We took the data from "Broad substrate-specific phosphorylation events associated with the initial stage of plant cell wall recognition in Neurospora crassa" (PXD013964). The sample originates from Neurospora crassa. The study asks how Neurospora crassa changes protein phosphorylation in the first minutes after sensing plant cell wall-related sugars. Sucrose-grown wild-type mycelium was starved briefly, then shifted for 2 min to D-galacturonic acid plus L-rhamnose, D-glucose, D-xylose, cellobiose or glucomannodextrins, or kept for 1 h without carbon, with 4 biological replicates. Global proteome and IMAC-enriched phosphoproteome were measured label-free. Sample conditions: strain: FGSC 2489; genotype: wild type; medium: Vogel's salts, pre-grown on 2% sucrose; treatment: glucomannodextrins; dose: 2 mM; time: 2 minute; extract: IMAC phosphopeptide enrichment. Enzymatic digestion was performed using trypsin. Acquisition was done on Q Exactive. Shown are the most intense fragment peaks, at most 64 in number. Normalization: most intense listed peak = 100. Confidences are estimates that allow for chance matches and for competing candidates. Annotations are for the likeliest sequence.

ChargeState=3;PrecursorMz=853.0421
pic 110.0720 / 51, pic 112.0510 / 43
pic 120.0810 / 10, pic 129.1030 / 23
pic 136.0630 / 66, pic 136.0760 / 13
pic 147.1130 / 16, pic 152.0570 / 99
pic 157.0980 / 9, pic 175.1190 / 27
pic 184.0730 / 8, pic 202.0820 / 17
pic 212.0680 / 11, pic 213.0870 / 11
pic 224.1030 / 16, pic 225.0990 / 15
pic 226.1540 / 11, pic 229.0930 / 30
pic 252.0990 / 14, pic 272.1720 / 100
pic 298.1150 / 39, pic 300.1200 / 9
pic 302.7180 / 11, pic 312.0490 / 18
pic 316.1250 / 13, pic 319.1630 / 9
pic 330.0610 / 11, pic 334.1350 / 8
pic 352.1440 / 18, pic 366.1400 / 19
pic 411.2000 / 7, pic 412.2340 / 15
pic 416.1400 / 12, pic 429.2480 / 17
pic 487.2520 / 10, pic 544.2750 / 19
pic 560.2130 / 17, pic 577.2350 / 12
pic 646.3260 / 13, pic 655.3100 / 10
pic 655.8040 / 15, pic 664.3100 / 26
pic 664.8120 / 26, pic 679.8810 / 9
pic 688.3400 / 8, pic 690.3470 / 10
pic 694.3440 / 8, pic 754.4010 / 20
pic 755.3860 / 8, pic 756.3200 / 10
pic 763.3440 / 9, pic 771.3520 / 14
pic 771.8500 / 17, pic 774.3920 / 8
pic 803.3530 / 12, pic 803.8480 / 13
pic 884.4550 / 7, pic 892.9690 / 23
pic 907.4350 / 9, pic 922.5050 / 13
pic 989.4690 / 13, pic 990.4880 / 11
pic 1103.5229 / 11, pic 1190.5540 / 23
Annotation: y1-18 = 129.1030, y1 = 147.1130, b3-98 = 252.0990, y3 = 319.1630, b4-98 = 366.1400, y5 = 487.2520, y6 = 544.2750, y15^2 = 679.8810, y8 = 754.4010, y19-17^2 = 884.4550, y19^2 = 892.9690, y10 = 922.5050
Interpretation: [Gln->pyro-Glu]-QS[Phospho]ANQT[Phospho]PSNQGPGPKPAPIGPAGDK
Confidence: 0.90
Close rivals: -
Mods: cyclisation to pyroglutamate on the N-terminus, phosphorylation on S2 and phosphorylation on T6; Chemical formula: C102H163N31O42P2; Theoretical neutral mass: 2556.1047 Da; Error: -0.1 ppm; Intensity explained: 15%; Backbone bonds with an ion: 8 of 24; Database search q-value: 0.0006; Source protein: G2/M phase checkpoint control protein Sum2 (NCU03366, Q7RX24); Position in protein: 215-239; Organism: Neurospora crassa